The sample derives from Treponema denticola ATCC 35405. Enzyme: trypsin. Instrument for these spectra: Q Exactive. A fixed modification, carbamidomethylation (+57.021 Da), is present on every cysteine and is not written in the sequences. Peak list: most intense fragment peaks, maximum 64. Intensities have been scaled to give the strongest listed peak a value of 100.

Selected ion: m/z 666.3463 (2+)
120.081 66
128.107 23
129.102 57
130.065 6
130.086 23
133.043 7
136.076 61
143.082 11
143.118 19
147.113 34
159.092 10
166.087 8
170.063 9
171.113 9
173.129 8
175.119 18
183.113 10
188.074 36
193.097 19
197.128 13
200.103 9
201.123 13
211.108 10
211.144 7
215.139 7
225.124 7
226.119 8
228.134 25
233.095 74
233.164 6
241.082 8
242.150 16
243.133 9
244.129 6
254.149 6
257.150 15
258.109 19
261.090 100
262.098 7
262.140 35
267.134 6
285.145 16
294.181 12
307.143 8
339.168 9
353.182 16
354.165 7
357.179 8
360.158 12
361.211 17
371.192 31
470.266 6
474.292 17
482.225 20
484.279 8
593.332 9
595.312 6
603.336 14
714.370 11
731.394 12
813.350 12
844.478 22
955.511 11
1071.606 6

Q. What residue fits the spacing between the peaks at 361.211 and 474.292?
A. They sit 113.081 apart, and that matches leucine or isoleucine (L/I) (residue mass 113.084).

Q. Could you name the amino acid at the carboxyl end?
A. Residue: lysine (K).

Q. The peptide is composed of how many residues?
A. 11 residues long.

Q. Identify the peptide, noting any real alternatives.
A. MEVQLQELVDK (confident)

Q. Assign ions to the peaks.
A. y1 (147.113); y2 (262.140); y3 (361.211); y4 (474.292); y5 (603.336); y6 (731.394); y7 (844.478); y9 (1071.606); b2 (261.090); b3 (360.158); y1-H2O (129.102); y1-NH3 (130.086); y2-H2O (244.129); y6-NH3 (714.370); y8-NH3 (955.511); a2 (233.095); int(EVQ-H2O) (339.168); int(LQE-H2O) (353.182); int(EVQ) (357.179); int(LQE) (371.192); int(LQEL) (484.279)